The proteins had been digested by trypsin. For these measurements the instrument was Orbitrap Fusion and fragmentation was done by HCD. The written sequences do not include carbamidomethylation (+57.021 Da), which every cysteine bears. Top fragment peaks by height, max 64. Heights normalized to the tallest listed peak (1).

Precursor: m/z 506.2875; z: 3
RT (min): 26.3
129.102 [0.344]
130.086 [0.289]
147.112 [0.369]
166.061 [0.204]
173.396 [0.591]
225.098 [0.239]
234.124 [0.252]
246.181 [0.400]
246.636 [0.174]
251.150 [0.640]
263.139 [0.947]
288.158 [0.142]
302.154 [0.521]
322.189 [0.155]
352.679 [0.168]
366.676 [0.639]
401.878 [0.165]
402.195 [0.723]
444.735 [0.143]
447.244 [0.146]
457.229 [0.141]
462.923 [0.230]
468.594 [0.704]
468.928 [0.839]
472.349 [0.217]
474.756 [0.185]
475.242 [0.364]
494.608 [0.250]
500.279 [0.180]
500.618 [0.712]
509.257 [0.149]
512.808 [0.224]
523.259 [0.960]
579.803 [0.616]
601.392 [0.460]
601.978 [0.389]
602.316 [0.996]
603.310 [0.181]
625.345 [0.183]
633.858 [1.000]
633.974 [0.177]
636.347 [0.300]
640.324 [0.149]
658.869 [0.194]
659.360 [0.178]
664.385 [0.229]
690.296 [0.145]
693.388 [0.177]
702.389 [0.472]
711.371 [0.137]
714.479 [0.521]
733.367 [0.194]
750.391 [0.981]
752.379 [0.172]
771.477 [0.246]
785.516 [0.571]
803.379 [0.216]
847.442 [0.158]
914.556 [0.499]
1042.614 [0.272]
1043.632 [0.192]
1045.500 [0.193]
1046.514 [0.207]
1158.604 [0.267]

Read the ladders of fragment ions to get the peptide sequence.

The precursor appears at m/z 506.2875 with charge 3+; its neutral mass is 1515.841 Da.

Reading from the C-terminal end, the y series starts at water plus a proton (19.018):
y1 147.112: +128.094 = K
y2 246.181: +99.069 = V
y4 472.349: +226.168 = perhaps L/I + L/I
y5 601.392: +129.043 = E
y6 714.479: +113.087 = L/I
y7 785.516: +71.037 = A
y8 914.556: +129.040 = E
y9 1042.614: +128.058 = Q
Interval from the last y ion to the full peptide (MH+): 474.23 = an unresolved gap

Here is the b series, read from the N-terminus and starting from a proton (1.007):
b2 251.150: +250.143 = a gap (could be H + L/I, in either order)
b4 475.242: +224.092 = a gap (could be H + S, in either order)
b5 603.310: +128.068 = Q
b7 803.379: +200.069 = a gap (could be A + E, in either order)
b9 1045.500: +242.121 = a gap (could be E + L/I, or K + N, or N + Q, in either order)
b10 1158.604: +113.104 = L/I
Gap between the last b ion and the whole peptide (MH+, less water): 340.23 = an unresolved gap

Between the cleavages of b 1158.604 and y 246.181, by the precursor mass: 113.07 = L/I

Result: [gap 250.143][gap 224.092]QEALELLVK, incomplete where a mass is shown. L = Leu or Ile.

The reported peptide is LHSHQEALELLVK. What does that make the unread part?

250.143: LH, 250.143 by calculation
224.092: SH, 224.091 by calculation
The whole peptide comes to 1515.841 Da, against 1515.841 measured.

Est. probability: 0.99
Assigned peaks: 129.102 = y1-H2O | 130.086 = y1-NH3 | 147.112 = y1 | 225.098 = int(HS) | 246.181 = y2 | 251.150 = b2 | 302.154 = b5++ | 366.676 = b6++ | 402.195 = b7++ | 447.244 = a4 | 457.229 = b4-H2O | 468.594 = y12+++ | 468.928 = y12+++ 13C | 472.349 = y4 | 475.242 = b4 | 500.279 = parent-H2O+++ | 500.618 = parent-NH3+++ | 512.808 = y9-H2O++ | 523.259 = b9++ | 579.803 = b10++ | 601.392 = y5 | 603.310 = b5 | 625.345 = y11-NH3++ | 633.858 = y11++ | 636.347 = b11++ | 693.388 = y12-H2O++ | 702.389 = y12++ | 714.479 = y6 | 785.516 = y7 | 803.379 = b7 | 914.556 = y8 | 1042.614 = y9 | 1045.500 = b9 | 1158.604 = b10